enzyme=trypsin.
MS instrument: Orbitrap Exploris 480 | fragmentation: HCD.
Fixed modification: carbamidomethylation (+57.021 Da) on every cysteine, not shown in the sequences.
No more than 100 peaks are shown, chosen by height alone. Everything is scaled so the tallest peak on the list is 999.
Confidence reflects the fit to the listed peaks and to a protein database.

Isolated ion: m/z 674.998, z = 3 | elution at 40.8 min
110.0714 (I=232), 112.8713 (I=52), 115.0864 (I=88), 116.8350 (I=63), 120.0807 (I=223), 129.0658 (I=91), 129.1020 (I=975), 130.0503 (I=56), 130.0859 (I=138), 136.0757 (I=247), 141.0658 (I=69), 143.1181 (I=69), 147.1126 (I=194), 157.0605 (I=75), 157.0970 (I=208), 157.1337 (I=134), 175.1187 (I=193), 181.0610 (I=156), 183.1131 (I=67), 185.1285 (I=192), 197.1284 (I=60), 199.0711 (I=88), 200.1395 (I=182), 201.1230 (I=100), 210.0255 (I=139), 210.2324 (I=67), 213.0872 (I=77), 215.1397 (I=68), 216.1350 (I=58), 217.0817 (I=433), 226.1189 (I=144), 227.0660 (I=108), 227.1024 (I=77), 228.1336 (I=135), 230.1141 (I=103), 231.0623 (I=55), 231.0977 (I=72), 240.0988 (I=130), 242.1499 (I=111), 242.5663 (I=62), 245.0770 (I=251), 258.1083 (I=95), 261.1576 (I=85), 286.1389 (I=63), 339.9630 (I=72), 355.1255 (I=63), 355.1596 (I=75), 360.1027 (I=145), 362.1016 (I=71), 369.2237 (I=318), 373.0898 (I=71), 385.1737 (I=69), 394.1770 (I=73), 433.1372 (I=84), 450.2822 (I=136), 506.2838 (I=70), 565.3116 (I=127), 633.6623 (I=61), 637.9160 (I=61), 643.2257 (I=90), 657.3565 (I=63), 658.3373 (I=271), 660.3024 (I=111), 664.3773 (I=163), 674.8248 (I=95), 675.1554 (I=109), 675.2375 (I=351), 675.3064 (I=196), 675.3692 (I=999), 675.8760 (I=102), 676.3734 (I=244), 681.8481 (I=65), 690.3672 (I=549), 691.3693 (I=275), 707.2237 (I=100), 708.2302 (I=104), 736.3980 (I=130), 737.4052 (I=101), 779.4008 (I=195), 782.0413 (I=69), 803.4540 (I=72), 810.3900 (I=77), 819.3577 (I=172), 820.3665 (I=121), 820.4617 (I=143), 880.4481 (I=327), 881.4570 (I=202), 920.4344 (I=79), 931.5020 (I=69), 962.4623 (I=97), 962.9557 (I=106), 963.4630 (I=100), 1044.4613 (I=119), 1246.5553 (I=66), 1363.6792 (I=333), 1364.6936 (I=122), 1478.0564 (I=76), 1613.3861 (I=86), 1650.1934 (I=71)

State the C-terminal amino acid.
R, arginine.

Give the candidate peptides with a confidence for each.
VN[Deamidated]DMAKPEASVTDVDFKR (confidence 95%)

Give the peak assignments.
175.1187 y1, 450.2822 y3, 565.3116 y4, 664.3773 y5, 779.4008 y6, 880.4481 y7, 1363.6792 y12, 962.4623 y17++, 660.3024 b6, 1044.4613 b10, 120.0807 imm F, 881.4570 y7 isotope, 962.9557 y17++ isotope, 963.4630 y17++ 2nd isotope, 1364.6936 y12 isotope

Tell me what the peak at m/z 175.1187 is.
It is y1 at m/z 175.1187: the last residue (R), charge 1+.

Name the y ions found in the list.
y1, y3, y4, y5, y6, y7, y12 and y17.